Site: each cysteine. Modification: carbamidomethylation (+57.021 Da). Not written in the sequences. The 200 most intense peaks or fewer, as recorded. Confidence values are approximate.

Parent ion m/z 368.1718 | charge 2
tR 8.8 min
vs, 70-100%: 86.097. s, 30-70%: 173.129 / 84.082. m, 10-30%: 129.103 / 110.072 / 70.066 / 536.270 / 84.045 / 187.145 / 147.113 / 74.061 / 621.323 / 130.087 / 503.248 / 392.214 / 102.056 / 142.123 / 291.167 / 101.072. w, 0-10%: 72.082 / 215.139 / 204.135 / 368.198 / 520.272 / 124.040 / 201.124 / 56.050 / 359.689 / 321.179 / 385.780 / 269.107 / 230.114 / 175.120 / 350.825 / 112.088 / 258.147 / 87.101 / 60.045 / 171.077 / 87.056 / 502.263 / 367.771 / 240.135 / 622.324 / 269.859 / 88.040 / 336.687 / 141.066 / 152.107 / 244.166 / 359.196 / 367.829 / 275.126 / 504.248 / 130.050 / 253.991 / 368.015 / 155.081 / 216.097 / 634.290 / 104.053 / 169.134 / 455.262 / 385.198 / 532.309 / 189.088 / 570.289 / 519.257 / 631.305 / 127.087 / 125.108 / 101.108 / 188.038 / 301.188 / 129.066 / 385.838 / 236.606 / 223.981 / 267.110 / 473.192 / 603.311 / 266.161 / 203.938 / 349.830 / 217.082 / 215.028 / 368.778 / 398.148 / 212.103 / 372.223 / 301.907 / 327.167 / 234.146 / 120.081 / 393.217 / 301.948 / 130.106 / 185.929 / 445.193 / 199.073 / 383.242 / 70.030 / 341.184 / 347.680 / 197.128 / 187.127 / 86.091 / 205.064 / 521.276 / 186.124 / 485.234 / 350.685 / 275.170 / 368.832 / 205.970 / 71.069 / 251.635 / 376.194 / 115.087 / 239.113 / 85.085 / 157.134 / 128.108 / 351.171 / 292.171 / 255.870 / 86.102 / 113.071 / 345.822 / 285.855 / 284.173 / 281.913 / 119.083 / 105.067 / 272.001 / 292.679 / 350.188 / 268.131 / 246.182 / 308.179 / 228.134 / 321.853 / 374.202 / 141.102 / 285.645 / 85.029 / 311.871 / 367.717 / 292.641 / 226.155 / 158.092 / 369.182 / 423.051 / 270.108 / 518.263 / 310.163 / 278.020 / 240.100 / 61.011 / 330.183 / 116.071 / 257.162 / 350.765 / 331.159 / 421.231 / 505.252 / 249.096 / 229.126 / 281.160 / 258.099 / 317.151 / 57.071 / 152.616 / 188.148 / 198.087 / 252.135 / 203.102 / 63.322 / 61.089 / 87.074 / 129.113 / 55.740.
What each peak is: imm. K-NH3 (84.082) | y1-H2O (129.103) | imm. P (70.066) | y1 (147.113) | a1 (74.061) | y1-NH3 (130.087) | imm. D (88.040) | y2 (244.166) | y6 (634.290) | imm. M (104.053) | y5-CH4SO (455.262) | a2 (189.088) | y6-CH4SO (570.289) | y5 (519.257) | imm. K (101.108) | y3 (301.188) | b2 (217.082) | y4 (372.223) | b2-H2O (199.073) | imm. P iso1 (71.069) | imm. K-NH3 iso1 (85.085) | y2-H2O (226.155)
Best candidate: TDM(+15.99)AGPK
Match confidence: 90%
Modified residues: oxidation on M3; Precursor error: +2.9 ppm; Matched intensity: 21%; Bond coverage: 6 of 6; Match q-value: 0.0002; From protein: Carbonyl reductase [NADPH] 1 (CBR1, P16152); Organism: Homo sapiens; Observed mass: 734.329 Da; Order not fixed by the main ion series: none

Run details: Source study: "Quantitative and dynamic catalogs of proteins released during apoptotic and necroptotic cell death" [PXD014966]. The material is from Homo sapiens. Recorded for this sample: time: 7 h; method: label-free. Digestion was done with trypsin. The experiment used HCD for fragmentation.